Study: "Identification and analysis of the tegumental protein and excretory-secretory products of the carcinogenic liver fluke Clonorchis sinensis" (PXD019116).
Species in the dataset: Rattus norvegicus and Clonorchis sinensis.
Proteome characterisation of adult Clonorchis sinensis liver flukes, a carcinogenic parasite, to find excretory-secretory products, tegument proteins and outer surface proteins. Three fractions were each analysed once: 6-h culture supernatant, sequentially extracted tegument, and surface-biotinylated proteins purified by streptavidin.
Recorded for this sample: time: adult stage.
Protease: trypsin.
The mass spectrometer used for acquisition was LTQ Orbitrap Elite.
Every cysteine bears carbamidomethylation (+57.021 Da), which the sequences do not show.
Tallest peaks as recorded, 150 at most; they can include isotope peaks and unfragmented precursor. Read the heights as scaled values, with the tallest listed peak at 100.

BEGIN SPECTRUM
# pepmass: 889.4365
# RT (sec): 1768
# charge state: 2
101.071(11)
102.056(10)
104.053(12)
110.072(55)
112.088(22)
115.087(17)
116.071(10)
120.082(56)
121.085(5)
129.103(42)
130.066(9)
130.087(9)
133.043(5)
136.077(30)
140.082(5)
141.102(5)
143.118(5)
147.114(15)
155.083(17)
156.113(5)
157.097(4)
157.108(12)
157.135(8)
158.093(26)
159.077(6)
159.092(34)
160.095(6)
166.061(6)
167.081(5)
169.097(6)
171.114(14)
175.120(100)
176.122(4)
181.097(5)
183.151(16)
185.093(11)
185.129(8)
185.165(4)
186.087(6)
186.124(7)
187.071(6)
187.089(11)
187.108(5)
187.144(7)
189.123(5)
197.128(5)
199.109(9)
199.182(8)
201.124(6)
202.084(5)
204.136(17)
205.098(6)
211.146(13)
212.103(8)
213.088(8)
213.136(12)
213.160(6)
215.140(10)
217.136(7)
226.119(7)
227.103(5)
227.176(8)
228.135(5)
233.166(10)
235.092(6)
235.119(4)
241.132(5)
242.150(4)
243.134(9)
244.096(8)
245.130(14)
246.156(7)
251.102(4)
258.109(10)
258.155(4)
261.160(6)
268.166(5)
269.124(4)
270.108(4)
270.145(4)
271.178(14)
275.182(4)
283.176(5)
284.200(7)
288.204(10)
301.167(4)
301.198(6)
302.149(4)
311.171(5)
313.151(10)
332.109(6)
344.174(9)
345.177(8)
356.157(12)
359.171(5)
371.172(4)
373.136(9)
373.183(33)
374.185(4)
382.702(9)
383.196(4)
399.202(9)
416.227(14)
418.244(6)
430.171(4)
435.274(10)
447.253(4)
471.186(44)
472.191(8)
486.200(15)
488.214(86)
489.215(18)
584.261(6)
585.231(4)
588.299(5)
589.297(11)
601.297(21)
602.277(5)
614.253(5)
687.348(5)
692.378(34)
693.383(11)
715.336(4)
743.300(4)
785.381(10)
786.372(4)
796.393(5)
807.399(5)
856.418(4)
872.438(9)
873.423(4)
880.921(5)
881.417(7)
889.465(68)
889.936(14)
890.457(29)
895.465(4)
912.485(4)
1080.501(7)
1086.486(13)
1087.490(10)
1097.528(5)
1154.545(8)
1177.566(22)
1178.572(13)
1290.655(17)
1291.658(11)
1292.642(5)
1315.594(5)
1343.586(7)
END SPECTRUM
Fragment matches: 175.12 y1 +R, 288.20 y2 +L, 435.27 y3 +F, 692.38 y5 +QE, 807.40 y6 +D, 1080.50 y8 +SW, 1177.57 y9 +P, 589.30 y9++, 1290.66 y10 +I, 258.16 b2 +RT, 373.18 b3 +D, 488.21 b4 +D, 601.30 b5 +I, 785.38 b7 +PS, 1086.49 b9 +WD, 1343.59 b11 +QE, 157.11 y1-H2O, 158.09 y1-NH3, 271.18 y2-NH3, 418.24 y3-NH3, 241.13 b2-NH3, 356.16 b3-NH3, 471.19 b4-NH3, 584.26 b5-NH3, 1315.59 a11, 880.92 precursor-NH3++, 157.10 int. PS-CO, 167.08 int. PS-H2O, 183.15 int. IP-CO, 185.09 int. PS, 211.15 int. IP, 233.17 int. FL-CO, 244.10 int. DQ, 258.11 int. QE, 261.16 int. FL, 332.11 int. TDD, 371.17 int. PSW, 373.14 int. DQE, 430.17 int. WDQ, 486.20 int. PSWD, 743.30 int. PSWDQE, 101.07 Q immonium, 102.06 E immonium, 112.09 R-NH3 immonium, 120.08 F immonium, 159.09 W immonium, 121.09 F immonium 13C, 160.10 W immonium 13C, 176.12 y1 13C, 374.19 b3 13C, 472.19 b4-NH3 13C, 489.22 b4 13C, 693.38 y5 13C, 881.42 precursor-NH3++ 13C, 1087.49 b9 13C, 1178.57 y9 13C, 1291.66 y10 13C
Top candidate: RTDDIPSWDQEFLR [almost certain]
Modifications: none; Elemental formula: C78H116N22O26; Monoisotopic mass: 1776.8431 Da; Mass error: +8.6 ppm; Share of listed intensity explained: 51%; Neutral mass: 1776.858 Da